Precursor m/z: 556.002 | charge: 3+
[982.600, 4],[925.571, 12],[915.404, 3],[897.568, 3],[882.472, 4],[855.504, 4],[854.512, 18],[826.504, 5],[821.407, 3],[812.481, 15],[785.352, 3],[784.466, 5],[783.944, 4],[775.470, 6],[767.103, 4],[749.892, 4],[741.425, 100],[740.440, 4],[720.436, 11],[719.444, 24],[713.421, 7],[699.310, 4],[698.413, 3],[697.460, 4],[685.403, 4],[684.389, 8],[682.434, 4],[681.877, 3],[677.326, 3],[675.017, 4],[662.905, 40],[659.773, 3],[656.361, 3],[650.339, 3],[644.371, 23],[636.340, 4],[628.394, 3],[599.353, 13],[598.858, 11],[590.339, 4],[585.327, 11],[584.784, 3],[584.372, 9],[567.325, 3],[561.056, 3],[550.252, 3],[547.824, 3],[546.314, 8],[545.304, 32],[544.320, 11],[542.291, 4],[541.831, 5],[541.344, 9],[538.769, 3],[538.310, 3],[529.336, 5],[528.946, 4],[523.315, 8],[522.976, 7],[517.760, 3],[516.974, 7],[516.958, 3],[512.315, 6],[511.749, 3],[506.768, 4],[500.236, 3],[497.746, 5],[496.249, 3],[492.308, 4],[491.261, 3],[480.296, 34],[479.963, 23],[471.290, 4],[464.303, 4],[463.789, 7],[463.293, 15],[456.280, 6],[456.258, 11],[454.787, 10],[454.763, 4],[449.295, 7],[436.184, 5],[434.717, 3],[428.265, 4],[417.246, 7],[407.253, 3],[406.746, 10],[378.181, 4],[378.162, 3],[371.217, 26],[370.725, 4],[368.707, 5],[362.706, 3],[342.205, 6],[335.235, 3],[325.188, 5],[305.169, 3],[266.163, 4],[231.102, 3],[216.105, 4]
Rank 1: VEIKDVKLPVQLQ(+0.98)R, good, 90%; or VEIKDVKLPVQ(+0.98)LQR, speculative, 5%
Chemical formula: C75H132N20O22; Cleavages seen: 11 of 13; Organism: Bos taurus; Order taken from the database: L12-R14
Marked peaks (best match): 417.246 [y3 +LQ(+0.98)R] | 545.304 [y4 +Q] | 644.371 [y5 +V] | 741.425 [y6 +P] | 371.217 [y6^2+] | 854.512 [y7 +L] | 982.600 [y8 +K] | 541.344 [y9^2+ +V] | 598.858 [y10^2+ +D] | 662.905 [y11^2+ +K] | 719.444 [y12^2+ +I] | 479.963 [y12^3+] | 522.976 [y13^3+ +E] | 342.205 [b3 +VEI] | 585.327 [b5 +KD] | 684.389 [b6 +V] | 812.481 [b7 +K] | 406.746 [b7^2+] | 925.571 [b8 +L] | 463.293 [b8^2+] | 362.706 [y6-17^2+] | 590.339 [y10-17^2+] | 567.325 [b5-18] | 325.188 [PVQ internal] | 456.280 [IKDV internal] | 471.290 [KDVK internal] | 480.296 [y12^3+ M+1] | 523.315 [y13^3+ M+1]

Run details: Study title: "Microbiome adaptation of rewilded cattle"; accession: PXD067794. Sample source (organism): Bos taurus. Sample details: material: feces; setting: rewilded free-ranging herd, forest and coastal foraging; extract: microbial cell protein, in-gel tryptic digest. Proteins were digested with trypsin. The instrument in this experiment was timsTOF Pro.